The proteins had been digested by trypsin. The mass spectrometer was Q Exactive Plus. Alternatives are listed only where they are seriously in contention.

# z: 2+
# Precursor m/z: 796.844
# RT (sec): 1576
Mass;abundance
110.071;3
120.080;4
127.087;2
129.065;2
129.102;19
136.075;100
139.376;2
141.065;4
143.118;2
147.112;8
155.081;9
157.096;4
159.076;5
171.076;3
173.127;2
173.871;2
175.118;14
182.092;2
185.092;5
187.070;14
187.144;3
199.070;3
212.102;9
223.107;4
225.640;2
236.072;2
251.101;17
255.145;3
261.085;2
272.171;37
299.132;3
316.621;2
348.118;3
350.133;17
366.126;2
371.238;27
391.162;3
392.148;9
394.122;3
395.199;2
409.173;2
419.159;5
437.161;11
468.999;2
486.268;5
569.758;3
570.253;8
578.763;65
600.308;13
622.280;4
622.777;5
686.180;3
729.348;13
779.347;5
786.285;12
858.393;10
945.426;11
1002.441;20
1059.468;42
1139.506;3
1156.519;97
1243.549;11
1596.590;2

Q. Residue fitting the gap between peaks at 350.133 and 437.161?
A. Delta = 87.028; match: serine (S) (residue mass 87.032).

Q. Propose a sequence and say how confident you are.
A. {"ADYSPGGSEENDVPR": 0.99}

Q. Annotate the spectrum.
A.
| m/z | ion |
|---|---|
| 136.08 | immonium Y |
| 1156.52 | y11 |
| 578.76 | y11²⁺ |
| 1059.47 | y10 |
| 272.17 | y2 |
| 371.24 | y3 |
| 1002.44 | y9 |
| 251.10 | YS internal |
| 350.13 | b3 |
| 175.12 | y1 |
| 187.07 | b2 |
| 729.35 | y6 |
| 600.31 | y5 |
| 945.43 | y8 |
| 437.16 | b4 |
| 1243.55 | y12 |
| 858.39 | y7 |
| 155.08 | PG internal |
| 212.10 | PGG internal |
| 570.25 | y11-NH3²⁺ |
| 185.09 | SP internal |
| 159.08 | a2 |
| 419.16 | b4-H2O |
| 622.78 | y12²⁺+i |
| 486.27 | y4 |
| 157.10 | SP-CO internal |
| 622.28 | y12²⁺ |
| 223.11 | YS-CO internal |
| 255.15 | y2-NH3 |
| 348.12 | DYS-H2O internal |
| 299.13 | SPGG internal |
| 569.76 | y11-H2O²⁺ |
| 366.13 | DYS internal |
| 409.17 | a4 |
| 127.09 | PG-CO internal |